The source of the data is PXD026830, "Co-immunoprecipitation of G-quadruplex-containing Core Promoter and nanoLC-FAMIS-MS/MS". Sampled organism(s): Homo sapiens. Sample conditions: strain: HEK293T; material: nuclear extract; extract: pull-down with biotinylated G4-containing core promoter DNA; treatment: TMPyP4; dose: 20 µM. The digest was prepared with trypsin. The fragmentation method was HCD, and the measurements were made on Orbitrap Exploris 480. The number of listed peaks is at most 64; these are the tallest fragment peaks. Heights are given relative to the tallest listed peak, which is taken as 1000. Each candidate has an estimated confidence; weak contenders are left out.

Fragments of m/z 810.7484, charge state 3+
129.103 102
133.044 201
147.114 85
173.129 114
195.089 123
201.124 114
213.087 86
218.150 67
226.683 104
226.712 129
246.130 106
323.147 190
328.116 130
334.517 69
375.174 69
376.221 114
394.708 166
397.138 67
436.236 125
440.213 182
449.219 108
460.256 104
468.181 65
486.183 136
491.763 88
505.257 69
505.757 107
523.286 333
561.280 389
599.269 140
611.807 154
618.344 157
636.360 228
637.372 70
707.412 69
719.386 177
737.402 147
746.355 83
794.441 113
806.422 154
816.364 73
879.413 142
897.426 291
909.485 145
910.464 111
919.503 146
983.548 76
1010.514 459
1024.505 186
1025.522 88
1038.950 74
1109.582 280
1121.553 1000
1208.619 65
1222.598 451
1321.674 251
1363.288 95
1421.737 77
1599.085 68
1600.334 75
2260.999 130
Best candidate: GHQLSITC[Carbamidomethyl]LVVTPDDSAIFSAAK, confident
Molecular formula: C106H172N28O35S
Monoisotopic mass: 2429.2261 Da
Precursor error: -1.1 ppm
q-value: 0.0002
Taxon: Homo sapiens
Order not shown by the fragments: G1-H2, S5-T7, S20-A21
Ion assignments:
129.103 102 y1-H2O
133.044 201 imm(C(cam))
147.114 85 y1
173.129 114 n/a
195.089 123 b2
201.124 114 y2-NH3
213.087 86 internal PD
218.150 67 y2
226.683 104 n/a
226.712 129 n/a
246.130 106 n/a
323.147 190 b3
328.116 130 internal PDD
334.517 69 n/a
375.174 69 internal ITC[Carbamidomethyl]
376.221 114 y4
394.708 166 n/a
397.138 67 n/a
436.236 125 b4
440.213 182 b8-H2O++
449.219 108 b8++
460.256 104 n/a
468.181 65 n/a
486.183 136 internal PDDSA
491.763 88 n/a
505.257 69 b5-H2O
505.757 107 b9++
523.286 333 y5
561.280 389 y11++
599.269 140 internal PDDSAI
611.807 154 y12++
618.344 157 b6-H2O
636.360 228 y6
637.372 70 n/a
707.412 69 y7
719.386 177 b7-H2O
737.402 147 b7
746.355 83 n/a
794.441 113 y8
806.422 154 n/a
816.364 73 n/a
879.413 142 b8-H2O
897.426 291 b8
909.485 145 y9
910.464 111 n/a
919.503 146 n/a
983.548 76 n/a
1010.514 459 b9
1024.505 186 y10
1025.522 88 n/a
1038.950 74 n/a
1109.582 280 b10
1121.553 1000 y11
1208.619 65 n/a
1222.598 451 y12
1321.674 251 y13
1363.288 95 n/a
1421.737 77 n/a
1599.085 68 n/a
1600.334 75 n/a
2260.999 130 n/a